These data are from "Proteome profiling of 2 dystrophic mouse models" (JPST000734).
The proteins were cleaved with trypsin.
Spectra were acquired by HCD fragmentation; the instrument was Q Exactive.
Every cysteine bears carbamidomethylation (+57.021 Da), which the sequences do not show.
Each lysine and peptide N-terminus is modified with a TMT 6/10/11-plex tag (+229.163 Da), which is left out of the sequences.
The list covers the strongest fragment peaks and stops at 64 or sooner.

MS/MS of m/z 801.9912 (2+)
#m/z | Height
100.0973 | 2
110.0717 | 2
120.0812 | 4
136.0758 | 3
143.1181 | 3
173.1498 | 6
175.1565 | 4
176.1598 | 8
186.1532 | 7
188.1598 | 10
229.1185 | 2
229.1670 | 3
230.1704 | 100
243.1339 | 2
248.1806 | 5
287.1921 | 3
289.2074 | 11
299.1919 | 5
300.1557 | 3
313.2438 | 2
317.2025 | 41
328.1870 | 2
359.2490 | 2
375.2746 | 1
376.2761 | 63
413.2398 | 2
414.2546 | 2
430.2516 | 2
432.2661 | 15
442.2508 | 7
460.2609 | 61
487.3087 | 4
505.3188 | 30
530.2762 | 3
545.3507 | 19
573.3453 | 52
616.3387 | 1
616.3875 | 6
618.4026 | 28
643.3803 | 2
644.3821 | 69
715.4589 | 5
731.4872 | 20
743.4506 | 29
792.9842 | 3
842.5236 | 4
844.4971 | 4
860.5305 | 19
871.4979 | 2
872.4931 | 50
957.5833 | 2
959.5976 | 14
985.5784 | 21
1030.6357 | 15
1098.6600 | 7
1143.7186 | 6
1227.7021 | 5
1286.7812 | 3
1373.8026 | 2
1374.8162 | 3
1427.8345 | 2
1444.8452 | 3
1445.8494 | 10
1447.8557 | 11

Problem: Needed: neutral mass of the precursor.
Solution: That works out to 1601.968 Da: (m/z − 1.00728) × 2.

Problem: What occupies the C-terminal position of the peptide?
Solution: Lysine, symbol K.

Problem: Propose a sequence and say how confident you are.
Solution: {"SE[+14.0157]LAVEILEK": "90%"}

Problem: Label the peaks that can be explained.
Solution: tag ion (230.1704); b4 (644.3821); y1 (376.2761); b2 (460.2609); b3 (573.3453); b6 (872.4931); b1 (317.2025); y2 (505.3188); b5 (743.4506); y3 (618.4026); b7 (985.5784); y4 (731.4872); a3 (545.3507); y5 (860.5305); a2 (432.2661); y7 (1030.6357); y6 (959.5976); a1 (289.2074); b8 (1098.6600); b2-H2O (442.2508); a4 (616.3875); y8 (1143.7186); b9 (1227.7021); a5 (715.4589); a6 (844.4971); y2-H2O (487.3087); y5-H2O (842.5236); parent-H2O 2+ (792.9842); internal-AVE (300.1557); y9 (1286.7812); a7 (957.5833); internal-E[+14.0157]LA (328.1870); internal-VE (229.1185); internal-LAVE (413.2398); y1-NH3 (359.2490); internal-EI (243.1339)

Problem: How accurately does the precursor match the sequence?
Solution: The mass error is +2.0 ppm, as the calculated m/z is 801.9896.

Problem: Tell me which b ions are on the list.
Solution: b1, b2, b3, b4, b5, b6, b7, b8 and b9.